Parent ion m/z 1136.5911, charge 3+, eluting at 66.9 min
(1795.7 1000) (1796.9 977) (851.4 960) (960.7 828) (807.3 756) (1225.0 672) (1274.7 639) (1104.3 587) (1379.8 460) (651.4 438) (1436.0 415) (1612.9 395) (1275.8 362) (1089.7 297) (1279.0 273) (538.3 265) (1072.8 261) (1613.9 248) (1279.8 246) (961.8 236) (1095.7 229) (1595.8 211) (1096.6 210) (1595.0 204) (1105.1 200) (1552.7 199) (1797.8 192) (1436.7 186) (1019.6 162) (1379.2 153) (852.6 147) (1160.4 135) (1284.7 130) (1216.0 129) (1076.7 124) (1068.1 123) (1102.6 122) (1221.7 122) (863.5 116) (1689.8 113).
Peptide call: (+304.21)-AQEAM(+15.99)PATTGEDC(+57.02)LPLQGQEPLVISK(+304.21)
Conf.: strong
Other contenders: none
Modifications: an iTRAQ 8-plex tag on the N-terminus, oxidation on M5, carbamidomethylation on C13 and an iTRAQ 8-plex tag on K26
Calculated monoisotopic mass: 3406.7574 Da
Share of listed intensity explained: 76%
Cleavages seen: 9 of 25
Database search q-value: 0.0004
From protein: Golgin subfamily A member 1 (Golga1, A6JEW1)
Residues: 557-582
Neutral mass: 3406.751 Da
Order not shown by the fragments: A1-M5, P6-A7, G10-L14, P15-Q17, G18-Q19, P21-V23, S25-K26
Assignments: 538.3 [y2], 651.4 [y3], 807.3 [y12++], 851.4 [b5], 852.6 [b5 M+1], 863.5 [y5 or y13++], 960.7 [y6], 961.8 [y6 M+1], 1019.6 [b7], 1072.8 [y7-NH3], 1089.7 [y7], 1102.6 [b8-H2O], 1160.4 [b19++], 1216.0 [b20-H2O++ or b20-NH3++], 1221.7 [b9], 1225.0 [b20++], 1274.7 [y9], 1275.8 [y9 M+1], 1279.0 [y21++ or b10], 1379.2 [b23++ or y23-H2O++], 1436.0 [b24++], 1595.0 [y12-H2O], 1612.9 [y12], 1613.9 [y12 M+1], 1795.7 [b14], 1796.9 [b14 M+1]

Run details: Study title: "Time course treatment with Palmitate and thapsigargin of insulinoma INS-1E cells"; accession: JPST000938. The biological source of the sample is Rattus rattus. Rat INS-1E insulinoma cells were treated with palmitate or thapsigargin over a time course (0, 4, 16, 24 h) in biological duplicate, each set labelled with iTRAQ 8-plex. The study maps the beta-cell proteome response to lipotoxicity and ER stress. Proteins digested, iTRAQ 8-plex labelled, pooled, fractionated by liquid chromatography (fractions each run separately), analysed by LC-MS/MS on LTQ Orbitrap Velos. Conditions of this sample: material: INS-1E insulinoma cells; strain: INS-1E. The digesting enzyme was trypsin. The instrument in this experiment was LTQ Orbitrap Velos; ions were fragmented by CID. Low-resolution MS/MS; allow 0.5 m/z on fragment masses.